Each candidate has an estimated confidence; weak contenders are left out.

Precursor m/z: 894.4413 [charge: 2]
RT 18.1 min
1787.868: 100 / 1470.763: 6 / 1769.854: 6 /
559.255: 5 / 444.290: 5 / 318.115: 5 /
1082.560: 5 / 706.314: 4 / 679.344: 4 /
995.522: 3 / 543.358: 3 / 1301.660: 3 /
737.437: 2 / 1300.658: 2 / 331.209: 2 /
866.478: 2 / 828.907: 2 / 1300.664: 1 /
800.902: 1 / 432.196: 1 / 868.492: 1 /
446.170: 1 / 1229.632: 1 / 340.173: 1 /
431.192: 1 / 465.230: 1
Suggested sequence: MGELGAFSEEGHVLVGR, probability 0.99
Modifications: none; Calculated mass: 1786.8672 Da; Error: +0.5 ppm; Bond coverage: 12 of 16; Measured neutral mass: 1786.868 Da; Order not shown by the fragments: G2-E3, G11-H12, V15-R17
Fragment annotation: 1787.868 = p | 1470.763 = y14 | 559.255 = b6 | 444.290 = y4 | 318.115 = b3 | 1082.560 = y10 | 706.314 = b7 | 679.344 = y13²⁺ | 995.522 = y9 | 543.358 = y5 | 737.437 = y7 | 331.209 = y3 | 866.478 = y8 | 828.907 = y16²⁺ | 1300.664 = y12 | 1229.632 = y11 | 431.192 = b4

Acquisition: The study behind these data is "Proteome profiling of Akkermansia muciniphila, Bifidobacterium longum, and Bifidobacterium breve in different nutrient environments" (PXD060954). The sample was taken from Akkermansia muciniphila ATCC BAA-835. Conditions of this sample: strain: ATCC BAA-835; treatment: monoculture; medium: BHI base medium; material: cell pellet; time: 24 h. The digest was prepared with trypsin. Instrument for these spectra: timsTOF Pro.